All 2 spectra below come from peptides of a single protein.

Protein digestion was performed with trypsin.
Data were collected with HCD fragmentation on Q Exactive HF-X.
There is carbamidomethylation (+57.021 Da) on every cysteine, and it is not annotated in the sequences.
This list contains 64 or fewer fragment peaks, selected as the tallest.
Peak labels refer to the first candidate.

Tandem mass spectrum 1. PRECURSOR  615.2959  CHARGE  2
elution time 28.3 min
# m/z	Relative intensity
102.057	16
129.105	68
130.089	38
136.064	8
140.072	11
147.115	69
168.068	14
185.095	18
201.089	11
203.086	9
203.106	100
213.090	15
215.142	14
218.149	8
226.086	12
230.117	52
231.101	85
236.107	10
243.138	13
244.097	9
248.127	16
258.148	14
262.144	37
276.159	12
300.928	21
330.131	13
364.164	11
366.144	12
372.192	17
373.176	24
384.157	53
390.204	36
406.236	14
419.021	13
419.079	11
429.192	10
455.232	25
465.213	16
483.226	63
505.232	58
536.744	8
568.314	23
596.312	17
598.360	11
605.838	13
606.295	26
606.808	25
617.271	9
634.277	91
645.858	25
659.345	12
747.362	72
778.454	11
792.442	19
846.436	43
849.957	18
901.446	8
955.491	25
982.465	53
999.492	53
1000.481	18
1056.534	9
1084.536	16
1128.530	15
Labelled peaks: y1 +K 147.115 | y2 +D 262.144 | y3 +Q 390.204 | y4 +D 505.232 | y5 +E 634.277 | y6 +I 747.362 | y7 +V 846.436 | y8 +H[Oxidation] 999.492 | y9 +E 1128.530 | b2 +TE 231.101 | b3 +H[Oxidation] 384.157 | b4 +V 483.226 | b5 +I 596.312 | y1-H2O 129.105 | y1-NH3 130.089 | y3-H2O 372.192 | y3-NH3 373.176 | y8-NH3 982.465 | b2-H2O 213.090 | b3-H2O 366.144 | b4-H2O 465.213 | a2 203.106 | a4 455.232 | a5 568.314 | IE-CO internal 215.142 | IE internal 243.138 | DQ internal 244.097 | E immonium 102.057
Candidates, best first: {"TEH[Oxidation]VIEDQDK": "90%"}

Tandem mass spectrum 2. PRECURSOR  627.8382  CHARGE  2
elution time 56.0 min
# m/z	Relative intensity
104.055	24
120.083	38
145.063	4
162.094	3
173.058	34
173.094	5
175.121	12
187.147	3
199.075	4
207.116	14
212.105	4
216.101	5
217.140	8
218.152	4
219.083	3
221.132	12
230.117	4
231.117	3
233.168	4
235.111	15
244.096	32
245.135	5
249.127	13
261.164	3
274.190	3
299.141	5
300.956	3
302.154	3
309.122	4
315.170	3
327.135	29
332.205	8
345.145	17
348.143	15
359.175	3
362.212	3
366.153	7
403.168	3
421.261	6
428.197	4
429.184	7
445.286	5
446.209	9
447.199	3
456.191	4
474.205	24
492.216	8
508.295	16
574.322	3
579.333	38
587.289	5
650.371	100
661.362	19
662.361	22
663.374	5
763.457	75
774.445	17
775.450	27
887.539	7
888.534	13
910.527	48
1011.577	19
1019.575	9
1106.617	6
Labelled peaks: y1 +R 175.121 | y2 +V 274.190 | y3 +F 421.261 | y4 +S 508.295 | y5 +A 579.333 | y6 +A 650.371 | y7 +I 763.457 | y8 +F 910.527 | y9 +T 1011.577 | b2 +N[Deamidated]G 173.058 | b3 +A 244.096 | b4 +T 345.145 | b5 +F 492.216 | b4-H2O 327.135 | b5-H2O 474.205 | b6-H2O 587.289 | a2 145.063 | a3 216.101 | AT internal 173.094 | SF-CO internal 207.116 | GAT-H2O internal 212.105 | TF-CO internal 221.132 | GAT internal 230.117 | TF-H2O internal 231.117 | FI-CO internal 233.168 | SF internal 235.111 | TF internal 249.127 | FI internal 261.164 | TFI internal 362.212 | F immonium 120.083
Candidates, best first: {"N[Deamidated]GATFIAASFVR": "99%"}

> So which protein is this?
Pyruvate kinase (pyk, A0A1D2LXA8, Brochothrix thermosphacta).

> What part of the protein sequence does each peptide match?
NGATFIAASFVR (185-196), TEHVIEDQDK (336-345).

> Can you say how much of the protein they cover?
Coverage 5% (22/474 residues).